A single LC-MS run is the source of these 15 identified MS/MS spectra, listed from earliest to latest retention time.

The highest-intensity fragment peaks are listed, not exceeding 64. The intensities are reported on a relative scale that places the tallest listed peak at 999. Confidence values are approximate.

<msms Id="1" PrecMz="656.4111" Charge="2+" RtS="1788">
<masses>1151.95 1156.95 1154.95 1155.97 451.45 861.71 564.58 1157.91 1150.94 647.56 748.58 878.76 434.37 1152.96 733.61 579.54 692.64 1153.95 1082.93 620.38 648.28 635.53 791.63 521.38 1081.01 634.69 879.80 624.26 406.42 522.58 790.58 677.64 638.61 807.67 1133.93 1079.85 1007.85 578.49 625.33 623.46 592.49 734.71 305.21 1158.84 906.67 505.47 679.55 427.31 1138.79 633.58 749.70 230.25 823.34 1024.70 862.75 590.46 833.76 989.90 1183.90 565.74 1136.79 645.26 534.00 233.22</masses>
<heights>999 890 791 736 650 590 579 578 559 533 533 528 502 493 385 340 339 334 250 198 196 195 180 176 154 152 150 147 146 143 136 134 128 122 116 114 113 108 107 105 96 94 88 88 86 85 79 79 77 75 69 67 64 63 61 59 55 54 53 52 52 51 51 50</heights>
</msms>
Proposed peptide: (tmtpro)-EGSVLAK(tmtpro) 90%
Share of listed intensity explained: 24% | Backbone bonds with an ion: 5 of 6 | Protein match: Homologous recombination OB-fold protein (HROB, Q8N3J3) | Protein's organism: Homo sapiens
Interpreted peaks:
* 406.42 = a1
* 434.37 = b1
* 451.45 = y1
* 505.47 = y2-NH3
* 578.49 = b3
* 635.53 = y3
* 647.56 = precursor-H2O++
* 790.58 = b5
* 861.71 = b6
* 862.75 = b6 iso1
* 878.76 = y6
* 879.80 = y6 iso1

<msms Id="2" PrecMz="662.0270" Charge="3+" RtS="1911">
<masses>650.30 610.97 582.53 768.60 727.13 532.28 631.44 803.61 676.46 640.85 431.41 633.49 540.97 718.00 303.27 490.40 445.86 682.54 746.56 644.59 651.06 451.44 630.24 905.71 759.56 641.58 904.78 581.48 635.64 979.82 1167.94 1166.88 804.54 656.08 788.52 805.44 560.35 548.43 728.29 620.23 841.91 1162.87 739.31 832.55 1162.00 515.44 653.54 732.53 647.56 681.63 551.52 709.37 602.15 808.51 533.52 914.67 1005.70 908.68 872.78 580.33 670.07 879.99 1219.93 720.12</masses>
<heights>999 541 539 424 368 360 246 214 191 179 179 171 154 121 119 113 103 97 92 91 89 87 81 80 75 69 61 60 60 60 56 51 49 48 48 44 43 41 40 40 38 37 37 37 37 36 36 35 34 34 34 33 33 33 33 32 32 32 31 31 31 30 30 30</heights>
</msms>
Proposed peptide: (tmtpro)-SASLSSAATTGLTTQQR 99%
Share of listed intensity explained: 53% | Backbone bonds with an ion: 10 of 16 | Protein match: Dual E2 ubiquitin-conjugating enzyme/E3 ubiquitin-protein ligase BIRC6 (BIRC6, Q9NR09) | Protein's organism: Homo sapiens
Interpreted peaks:
* 303.27 = y2
* 431.41 = y3
* 490.40 = b8++
* 515.44 = y4-NH3
* 532.28 = y4
* 540.97 = b9++
* 582.53 = b10-H2O++
* 610.97 = b11-H2O++
* 633.49 = y5
* 676.46 = b12++
* 718.00 = y14++ or b13-H2O++
* 727.13 = b13++
* 732.53 = b5-H2O
* 746.56 = y6
* 768.60 = b14-H2O++
* 803.61 = y7
* 804.54 = y7 iso1
* 832.55 = b15-H2O++
* 905.71 = b16++
* 908.68 = b7
* 1005.70 = y9

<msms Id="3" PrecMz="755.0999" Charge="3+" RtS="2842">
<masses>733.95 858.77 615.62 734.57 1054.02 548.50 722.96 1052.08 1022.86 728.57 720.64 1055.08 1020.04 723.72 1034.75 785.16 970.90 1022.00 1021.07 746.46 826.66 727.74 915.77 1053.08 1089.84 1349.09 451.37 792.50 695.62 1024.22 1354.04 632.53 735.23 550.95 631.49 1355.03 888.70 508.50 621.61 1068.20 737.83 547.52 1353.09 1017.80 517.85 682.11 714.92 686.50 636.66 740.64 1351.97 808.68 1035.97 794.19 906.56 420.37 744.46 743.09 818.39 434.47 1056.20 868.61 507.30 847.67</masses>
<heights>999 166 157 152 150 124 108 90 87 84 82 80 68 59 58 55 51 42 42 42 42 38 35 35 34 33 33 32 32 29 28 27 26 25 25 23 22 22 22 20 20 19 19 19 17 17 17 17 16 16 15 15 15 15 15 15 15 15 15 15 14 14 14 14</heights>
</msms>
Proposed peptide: (tmtpro)-EFSK(tmtpro)EPELM(ox)PK(tmtpro) 99%
Share of listed intensity explained: 20% | Backbone bonds with an ion: 7 of 10 | Protein match: Inner centromere protein (INCENP, Q9NQS7) | Protein's organism: Homo sapiens
Interpreted peaks:
* 451.37 = y1
* 548.50 = y2
* 550.95 = b4++
* 615.62 = b5++
* 728.57 = b7++
* 785.16 = b8++
* 858.77 = b9++
* 915.77 = y10++
* 1034.75 = y6

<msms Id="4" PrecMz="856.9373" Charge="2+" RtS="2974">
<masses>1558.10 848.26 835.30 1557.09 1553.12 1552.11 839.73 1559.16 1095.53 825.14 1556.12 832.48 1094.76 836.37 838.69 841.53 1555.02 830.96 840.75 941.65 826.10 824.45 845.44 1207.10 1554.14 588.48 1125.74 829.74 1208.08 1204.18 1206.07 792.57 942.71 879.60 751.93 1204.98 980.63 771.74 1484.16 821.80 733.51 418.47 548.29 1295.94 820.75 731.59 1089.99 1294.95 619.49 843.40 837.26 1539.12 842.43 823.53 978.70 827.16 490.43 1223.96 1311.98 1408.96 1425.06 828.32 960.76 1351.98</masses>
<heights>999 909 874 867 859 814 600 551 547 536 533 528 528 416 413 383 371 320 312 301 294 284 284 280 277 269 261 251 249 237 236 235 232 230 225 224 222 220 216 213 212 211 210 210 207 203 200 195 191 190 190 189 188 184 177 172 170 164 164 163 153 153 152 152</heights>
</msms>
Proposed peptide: (tmtpro)-GQENTSGFWLNR 99%
Share of listed intensity explained: 15% | Backbone bonds with an ion: 6 of 11 | Protein match: Mitogen-activated protein kinase kinase kinase 4 (MAP3K4, Q9Y6R4) | Protein's organism: Homo sapiens
Interpreted peaks:
* 490.43 = b2
* 588.48 = y4
* 619.49 = b3
* 733.51 = b4
* 792.57 = y6
* 848.26 = precursor-H2O++
* 879.60 = y7
* 980.63 = y8
* 1094.76 = y9
* 1125.74 = b8

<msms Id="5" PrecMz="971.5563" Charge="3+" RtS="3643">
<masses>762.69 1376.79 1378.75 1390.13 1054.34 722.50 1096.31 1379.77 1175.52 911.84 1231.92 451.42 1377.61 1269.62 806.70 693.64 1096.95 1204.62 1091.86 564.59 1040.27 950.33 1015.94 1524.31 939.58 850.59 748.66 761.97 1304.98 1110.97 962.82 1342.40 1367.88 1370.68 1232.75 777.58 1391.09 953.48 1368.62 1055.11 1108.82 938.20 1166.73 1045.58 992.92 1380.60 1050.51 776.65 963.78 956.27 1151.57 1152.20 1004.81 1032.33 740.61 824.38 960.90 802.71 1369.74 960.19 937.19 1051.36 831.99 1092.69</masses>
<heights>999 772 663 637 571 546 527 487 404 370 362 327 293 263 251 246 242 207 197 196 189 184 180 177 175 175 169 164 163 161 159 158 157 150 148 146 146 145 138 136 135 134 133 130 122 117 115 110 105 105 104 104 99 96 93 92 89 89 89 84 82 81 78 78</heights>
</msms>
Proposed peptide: (tmtpro)-SNTDGALQK(tmtpro)PSNEGVIEIK(tmtpro) 99%
Share of listed intensity explained: 48% | Backbone bonds with an ion: 11 of 18 | Protein match: DNA-binding protein RFX7 (RFX7, Q2KHR2) | Protein's organism: Homo sapiens
Interpreted peaks:
* 451.42 = y1
* 564.59 = y2
* 693.64 = y3
* 722.50 = b4
* 762.69 = b9++
* 806.70 = y4
* 850.59 = b6
* 911.84 = y11++ or b12++
* 962.82 = y6
* 963.78 = y6 iso1
* 1004.81 = b14++
* 1032.33 = y13++
* 1054.34 = b15++
* 1091.86 = y7
* 1092.69 = y7 iso1
* 1096.31 = y15++
* 1110.97 = b16++
* 1175.52 = b17++
* 1204.62 = y17++
* 1231.92 = b18++
* 1390.13 = y10
* 1391.09 = y10 iso1

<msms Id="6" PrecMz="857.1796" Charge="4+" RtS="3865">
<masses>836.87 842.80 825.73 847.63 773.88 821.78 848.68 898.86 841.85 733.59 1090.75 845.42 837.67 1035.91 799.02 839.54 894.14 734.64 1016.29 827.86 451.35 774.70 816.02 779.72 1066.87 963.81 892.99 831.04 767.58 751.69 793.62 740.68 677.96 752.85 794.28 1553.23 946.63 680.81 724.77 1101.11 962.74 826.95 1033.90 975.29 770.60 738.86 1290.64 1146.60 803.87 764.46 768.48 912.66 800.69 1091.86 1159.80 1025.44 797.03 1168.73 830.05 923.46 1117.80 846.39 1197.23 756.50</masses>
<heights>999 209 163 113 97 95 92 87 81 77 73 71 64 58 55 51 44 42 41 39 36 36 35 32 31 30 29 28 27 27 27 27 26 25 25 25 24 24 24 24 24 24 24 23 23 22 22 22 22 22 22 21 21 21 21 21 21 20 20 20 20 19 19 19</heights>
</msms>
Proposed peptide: (tmtpro)-TEQGGAHFSVSSLAEGSVTSVGSVNPAENFR 90%
Share of listed intensity explained: 13% | Backbone bonds with an ion: 5 of 30 | Protein match: X-ray repair cross-complementing protein 5 (XRCC5, P13010) | Protein's organism: Homo sapiens
Interpreted peaks:
* 733.59 = y6
* 734.64 = y6 iso1
* 773.88 = y15-H2O++ or y15-NH3++
* 847.63 = y7
* 946.63 = y8
* 1025.44 = b18++
* 1090.75 = y10
* 1091.86 = y10 iso1
* 1168.73 = b21++

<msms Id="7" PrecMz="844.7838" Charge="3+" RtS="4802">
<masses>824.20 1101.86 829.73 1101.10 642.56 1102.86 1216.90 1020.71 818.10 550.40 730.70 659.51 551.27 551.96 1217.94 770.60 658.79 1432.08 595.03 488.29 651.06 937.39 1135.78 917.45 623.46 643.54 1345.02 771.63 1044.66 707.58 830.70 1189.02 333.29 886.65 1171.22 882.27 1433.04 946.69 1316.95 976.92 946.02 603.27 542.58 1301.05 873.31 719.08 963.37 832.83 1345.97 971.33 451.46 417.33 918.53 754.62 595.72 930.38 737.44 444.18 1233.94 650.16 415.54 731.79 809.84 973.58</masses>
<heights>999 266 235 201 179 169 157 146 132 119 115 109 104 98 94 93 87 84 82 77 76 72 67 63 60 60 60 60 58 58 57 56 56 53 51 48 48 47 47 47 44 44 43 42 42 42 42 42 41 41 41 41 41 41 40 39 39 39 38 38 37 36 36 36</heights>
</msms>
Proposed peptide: (tmtpro)-ASPVAVGSSGAGADPSFQPVLSAR 99%
Share of listed intensity explained: 57% | Backbone bonds with an ion: 10 of 23 | Protein match: Transcription factor Gibbin (AHDC1, Q5TGY3) | Protein's organism: Homo sapiens
Interpreted peaks:
* 333.29 = y3
* 595.03 = b11++
* 642.56 = y6
* 643.54 = y6 iso1
* 659.51 = b4
* 730.70 = b5
* 731.79 = b5 iso1
* 770.60 = y7
* 771.63 = y7 iso1
* 824.20 = y17++
* 829.73 = b6
* 830.70 = b6 iso1
* 882.27 = b17++
* 886.65 = b7
* 1101.86 = y10
* 1102.86 = y10 iso1
* 1189.02 = b11
* 1216.90 = y11
* 1217.94 = y11 iso1
* 1316.95 = b13
* 1345.02 = y13
* 1345.97 = y13 iso1
* 1432.08 = b14
* 1433.04 = b14 iso1

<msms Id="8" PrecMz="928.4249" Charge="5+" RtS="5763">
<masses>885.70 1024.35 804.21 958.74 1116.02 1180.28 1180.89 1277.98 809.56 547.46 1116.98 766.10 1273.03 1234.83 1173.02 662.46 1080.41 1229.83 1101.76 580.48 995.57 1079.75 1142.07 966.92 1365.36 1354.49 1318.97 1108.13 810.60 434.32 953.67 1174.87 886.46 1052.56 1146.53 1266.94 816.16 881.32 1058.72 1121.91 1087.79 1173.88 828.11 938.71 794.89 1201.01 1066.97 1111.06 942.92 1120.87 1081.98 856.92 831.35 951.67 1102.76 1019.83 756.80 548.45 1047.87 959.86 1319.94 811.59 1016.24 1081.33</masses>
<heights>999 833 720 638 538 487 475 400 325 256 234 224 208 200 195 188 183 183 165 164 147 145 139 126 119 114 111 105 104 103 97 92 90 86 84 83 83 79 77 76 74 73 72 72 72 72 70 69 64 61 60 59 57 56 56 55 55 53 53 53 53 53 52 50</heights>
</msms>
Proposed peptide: (tmtpro)-FQPFESYDSRPC(cam)LPEHNPYRPSYSYDYEFDLGSDR 90%
Share of listed intensity explained: 27% | Backbone bonds with an ion: 11 of 34 | Protein match: A-kinase anchor protein 8 (AKAP8, O43823) | Protein's organism: Homo sapiens
Interpreted peaks:
* 434.32 = y4
* 547.46 = y5
* 548.45 = y5 iso1
* 580.48 = b2
* 662.46 = y6
* 804.21 = b17+++
* 809.56 = y7
* 810.60 = y7 iso1
* 938.71 = y8
* 953.67 = b5
* 966.92 = b13++
* 1079.75 = b15++
* 1180.28 = b26+++
* 1354.49 = y22++

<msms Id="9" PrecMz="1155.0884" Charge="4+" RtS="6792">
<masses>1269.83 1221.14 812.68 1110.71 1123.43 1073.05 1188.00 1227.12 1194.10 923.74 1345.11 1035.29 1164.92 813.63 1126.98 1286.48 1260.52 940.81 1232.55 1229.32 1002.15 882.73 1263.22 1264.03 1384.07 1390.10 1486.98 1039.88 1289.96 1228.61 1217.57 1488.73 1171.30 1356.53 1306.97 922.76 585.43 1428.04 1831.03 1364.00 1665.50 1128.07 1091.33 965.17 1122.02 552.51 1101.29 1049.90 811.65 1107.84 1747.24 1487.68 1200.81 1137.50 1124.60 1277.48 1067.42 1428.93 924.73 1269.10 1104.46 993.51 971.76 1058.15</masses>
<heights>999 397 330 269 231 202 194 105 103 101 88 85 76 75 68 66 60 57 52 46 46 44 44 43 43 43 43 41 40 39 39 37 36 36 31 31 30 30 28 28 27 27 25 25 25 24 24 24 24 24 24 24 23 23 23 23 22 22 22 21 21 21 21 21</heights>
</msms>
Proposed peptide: (tmtpro)-FSESSEGGITC(cam)SWVEHQDDDK(tmtpro)VLIYSVQPYTK(tmtpro) 90%
Share of listed intensity explained: 31% | Backbone bonds with an ion: 11 of 31 | Protein match: Signal transducer and activator of transcription 2 (STAT2, P52630) | Protein's organism: Homo sapiens
Interpreted peaks:
* 552.51 = y2
* 812.68 = y4
* 813.63 = y4 iso1
* 922.76 = y5-H2O
* 923.74 = y5-NH3
* 924.73 = y5-NH3 iso1
* 940.81 = y5
* 971.76 = b6
* 1035.29 = b22+++
* 1039.88 = y6
* 1049.90 = b16++
* 1110.71 = b24+++
* 1126.98 = y7
* 1128.07 = y7 iso1
* 1171.30 = b18++
* 1188.00 = b26-H2O+++ or y15-H2O++
* 1286.48 = b20++
* 1289.96 = y8

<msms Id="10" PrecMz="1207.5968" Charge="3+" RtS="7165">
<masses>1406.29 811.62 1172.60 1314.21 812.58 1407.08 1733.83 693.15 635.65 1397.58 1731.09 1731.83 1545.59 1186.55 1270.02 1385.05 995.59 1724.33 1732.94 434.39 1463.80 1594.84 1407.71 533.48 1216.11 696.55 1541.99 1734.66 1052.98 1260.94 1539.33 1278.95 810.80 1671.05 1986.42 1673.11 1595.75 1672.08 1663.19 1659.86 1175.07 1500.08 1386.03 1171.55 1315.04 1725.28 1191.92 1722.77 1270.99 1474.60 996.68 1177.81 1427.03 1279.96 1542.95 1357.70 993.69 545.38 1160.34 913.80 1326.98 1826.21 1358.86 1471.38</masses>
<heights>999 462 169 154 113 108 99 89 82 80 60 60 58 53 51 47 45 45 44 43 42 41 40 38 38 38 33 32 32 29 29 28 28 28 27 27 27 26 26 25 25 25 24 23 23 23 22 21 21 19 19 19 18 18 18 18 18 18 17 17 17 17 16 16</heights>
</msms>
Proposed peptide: (tmtpro)-EVYDPSPVSPFIC(cam)YYDDK(tmtpro)YEIQER 99%
Share of listed intensity explained: 31% | Backbone bonds with an ion: 11 of 23 | Protein match: Zinc finger CCHC domain-containing protein 7 (ZCCHC7, Q8N3Z6) | Protein's organism: Homo sapiens
Interpreted peaks:
* 434.39 = b1
* 533.48 = b2
* 635.65 = y7++
* 693.15 = y8++
* 696.55 = b3
* 811.62 = b4
* 812.58 = b4 iso1
* 995.59 = b6
* 996.68 = b6 iso1
* 1191.92 = b8
* 1260.94 = b9-H2O
* 1270.02 = y7
* 1270.99 = y7 iso1
* 1278.95 = b9
* 1279.96 = b9 iso1
* 1385.05 = y8
* 1386.03 = y8 iso1
* 1500.08 = y9
* 1724.33 = b23++

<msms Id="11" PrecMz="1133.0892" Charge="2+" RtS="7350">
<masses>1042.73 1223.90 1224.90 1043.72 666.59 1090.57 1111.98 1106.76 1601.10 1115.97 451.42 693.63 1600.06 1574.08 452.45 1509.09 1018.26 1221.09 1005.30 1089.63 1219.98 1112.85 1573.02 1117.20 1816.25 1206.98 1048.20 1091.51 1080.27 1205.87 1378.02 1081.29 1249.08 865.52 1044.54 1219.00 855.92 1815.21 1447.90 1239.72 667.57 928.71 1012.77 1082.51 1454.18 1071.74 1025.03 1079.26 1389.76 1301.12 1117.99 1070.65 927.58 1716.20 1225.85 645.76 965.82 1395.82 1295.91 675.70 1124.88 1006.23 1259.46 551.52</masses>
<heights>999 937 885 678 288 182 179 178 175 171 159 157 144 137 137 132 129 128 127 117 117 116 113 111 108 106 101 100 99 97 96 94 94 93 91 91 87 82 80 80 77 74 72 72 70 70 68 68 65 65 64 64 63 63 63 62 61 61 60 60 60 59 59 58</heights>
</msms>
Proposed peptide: (tmtpro)-FVDFNDPNFGDELK(tmtpro) 99%
Share of listed intensity explained: 55% | Backbone bonds with an ion: 8 of 13 | Protein match: Transformation/transcription domain-associated protein (TRRAP, Q9Y4A5) | Protein's organism: Homo sapiens
Interpreted peaks:
* 451.42 = y1
* 452.45 = b1
* 551.52 = b2
* 666.59 = b3
* 667.57 = b3 iso1
* 675.70 = y3-H2O
* 693.63 = y3
* 927.58 = b5
* 1012.77 = y6
* 1042.73 = b6
* 1043.72 = b6 iso1
* 1205.87 = y8-H2O
* 1223.90 = y8
* 1224.90 = y8 iso1
* 1573.02 = b11
* 1574.08 = b11 iso1
* 1600.06 = y11
* 1601.10 = y11 iso1

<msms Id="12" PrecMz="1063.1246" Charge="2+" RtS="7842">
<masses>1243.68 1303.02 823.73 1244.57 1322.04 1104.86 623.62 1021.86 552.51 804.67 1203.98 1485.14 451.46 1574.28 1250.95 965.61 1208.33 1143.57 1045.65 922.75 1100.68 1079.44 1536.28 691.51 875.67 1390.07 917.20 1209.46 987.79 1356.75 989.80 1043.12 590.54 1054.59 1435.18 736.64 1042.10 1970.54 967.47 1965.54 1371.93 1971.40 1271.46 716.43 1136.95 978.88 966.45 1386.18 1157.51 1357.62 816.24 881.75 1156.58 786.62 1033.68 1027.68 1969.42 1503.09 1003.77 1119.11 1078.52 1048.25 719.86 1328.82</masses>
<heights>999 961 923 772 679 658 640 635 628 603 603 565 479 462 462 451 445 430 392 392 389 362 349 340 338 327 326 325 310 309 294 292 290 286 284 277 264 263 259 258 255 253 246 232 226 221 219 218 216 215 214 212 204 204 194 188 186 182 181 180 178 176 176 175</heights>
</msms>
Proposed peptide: (tmtpro)-GVETIANDVVSLATK(tmtpro) 99%
Share of listed intensity explained: 51% | Backbone bonds with an ion: 12 of 14 | Protein match: Dihydrolipoyllysine-residue acetyltransferase component of pyruvate dehydrogenase complex, mitochondrial (DLAT, P10515) | Protein's organism: Homo sapiens
Interpreted peaks:
* 451.46 = y1
* 552.51 = y2
* 590.54 = b3
* 623.62 = y3
* 691.51 = b4
* 736.64 = y4
* 786.62 = b5-H2O
* 804.67 = b5
* 823.73 = y5
* 875.67 = b6
* 922.75 = y6
* 989.80 = b7
* 1003.77 = y7-H2O
* 1021.86 = y7
* 1054.59 = precursor-H2O++
* 1104.86 = b8
* 1136.95 = y8
* 1203.98 = b9
* 1250.95 = y9
* 1303.02 = b10
* 1322.04 = y10
* 1371.93 = b11-H2O
* 1390.07 = b11
* 1435.18 = y11
* 1503.09 = b12
* 1536.28 = y12
* 1574.28 = b13

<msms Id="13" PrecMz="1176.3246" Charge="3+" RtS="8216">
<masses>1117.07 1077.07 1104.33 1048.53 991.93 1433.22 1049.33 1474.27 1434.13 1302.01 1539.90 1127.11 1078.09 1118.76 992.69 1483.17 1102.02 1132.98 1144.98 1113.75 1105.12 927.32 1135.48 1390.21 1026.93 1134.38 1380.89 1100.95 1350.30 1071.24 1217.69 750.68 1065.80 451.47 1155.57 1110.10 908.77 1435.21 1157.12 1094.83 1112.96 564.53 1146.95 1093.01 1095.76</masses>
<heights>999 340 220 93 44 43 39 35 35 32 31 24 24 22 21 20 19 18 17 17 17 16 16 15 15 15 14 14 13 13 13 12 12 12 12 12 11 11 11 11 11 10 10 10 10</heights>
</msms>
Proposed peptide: (tmtpro)-GEDLTSEHPLLEQVELPAVASVSASVIK(tmtpro) 90%
Share of listed intensity explained: 7% | Backbone bonds with an ion: 3 of 27 | Protein match: Polyhomeotic-like protein 3 (PHC3, Q8NDX5) | Protein's organism: Homo sapiens
Interpreted peaks:
* 991.93 = b15++
* 1048.53 = b16++
* 1433.22 = b25++

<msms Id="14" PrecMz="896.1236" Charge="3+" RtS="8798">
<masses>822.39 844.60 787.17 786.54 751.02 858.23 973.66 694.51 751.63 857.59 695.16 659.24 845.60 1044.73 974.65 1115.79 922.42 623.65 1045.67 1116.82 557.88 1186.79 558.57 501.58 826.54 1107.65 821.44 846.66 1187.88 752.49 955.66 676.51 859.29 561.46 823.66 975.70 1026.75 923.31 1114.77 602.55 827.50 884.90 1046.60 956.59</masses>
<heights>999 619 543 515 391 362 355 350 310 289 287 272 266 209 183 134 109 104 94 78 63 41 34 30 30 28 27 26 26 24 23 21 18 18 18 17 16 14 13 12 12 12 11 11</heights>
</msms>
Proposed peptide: (tmtpro)-EPAPC(cam)AALMAALAAAEPADSGLER 90%
Share of listed intensity explained: 82% | Backbone bonds with an ion: 13 of 23 | Protein match: Protein HGH1 homolog (HGH1, Q9BTY7) | Protein's organism: Homo sapiens
Interpreted peaks:
* 501.58 = b7++
* 558.57 = y11++
* 561.46 = y5
* 602.55 = b3
* 623.65 = b9++
* 659.24 = b10++
* 676.51 = y6
* 694.51 = b11++
* 751.02 = b12++
* 786.54 = b13++
* 787.17 = y16++
* 822.39 = b14++
* 826.54 = y8-H2O
* 827.50 = y8-H2O iso1
* 844.60 = y8
* 845.60 = y8 iso1
* 857.59 = b15++
* 922.42 = b16++
* 955.66 = y9-H2O
* 956.59 = y9-H2O iso1
* 973.66 = y9
* 974.65 = y9 iso1
* 1044.73 = y10
* 1045.67 = y10 iso1
* 1114.77 = b8
* 1115.79 = y11
* 1116.82 = y11 iso1
* 1186.79 = y12
* 1187.88 = y12 iso1

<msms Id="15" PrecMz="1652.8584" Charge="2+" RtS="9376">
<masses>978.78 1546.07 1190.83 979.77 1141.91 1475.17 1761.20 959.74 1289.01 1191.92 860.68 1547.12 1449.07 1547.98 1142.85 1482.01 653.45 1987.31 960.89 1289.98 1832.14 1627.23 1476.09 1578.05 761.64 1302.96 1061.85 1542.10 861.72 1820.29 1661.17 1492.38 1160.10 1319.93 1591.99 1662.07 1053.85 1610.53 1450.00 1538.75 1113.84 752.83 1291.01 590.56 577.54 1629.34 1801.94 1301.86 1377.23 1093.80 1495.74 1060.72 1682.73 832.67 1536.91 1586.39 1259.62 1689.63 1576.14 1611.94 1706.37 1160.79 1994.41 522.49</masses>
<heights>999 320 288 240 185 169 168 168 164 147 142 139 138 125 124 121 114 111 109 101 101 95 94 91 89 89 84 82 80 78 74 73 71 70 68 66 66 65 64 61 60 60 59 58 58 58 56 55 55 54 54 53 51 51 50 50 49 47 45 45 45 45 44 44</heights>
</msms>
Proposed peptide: (tmtpro)-VWGNVVTVEWADPVEEPDPEVMAK(tmtpro) 99%
Share of listed intensity explained: 65% | Backbone bonds with an ion: 18 of 23 | Protein match: Heterogeneous nuclear ribonucleoprotein R (HNRNPR, O43390) | Protein's organism: Homo sapiens
Interpreted peaks:
* 522.49 = y2
* 590.56 = b2
* 653.45 = y3
* 752.83 = y4
* 761.64 = b4
* 832.67 = a5
* 860.68 = b5
* 861.72 = b5 iso1
* 959.74 = b6
* 960.89 = b6 iso1
* 978.78 = y6
* 979.77 = y6 iso1
* 1060.72 = b7
* 1093.80 = y7
* 1141.91 = b8-H2O
* 1190.83 = y8
* 1191.92 = y8 iso1
* 1289.01 = b9
* 1289.98 = b9 iso1
* 1301.86 = y9-H2O
* 1319.93 = y9
* 1449.07 = y10
* 1450.00 = y10 iso1
* 1475.17 = b10
* 1476.09 = b10 iso1
* 1546.07 = b11
* 1547.12 = b11 iso1
* 1547.98 = y11
* 1661.17 = b12
* 1662.07 = b12 iso1

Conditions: The biological material was derived from Homo sapiens. Sample details: strain: Ramos; material: cells. Protein cleavage by trypsin. Fragmentation was carried out by CID. Low-resolution MS/MS; allow 0.5 m/z on fragment masses.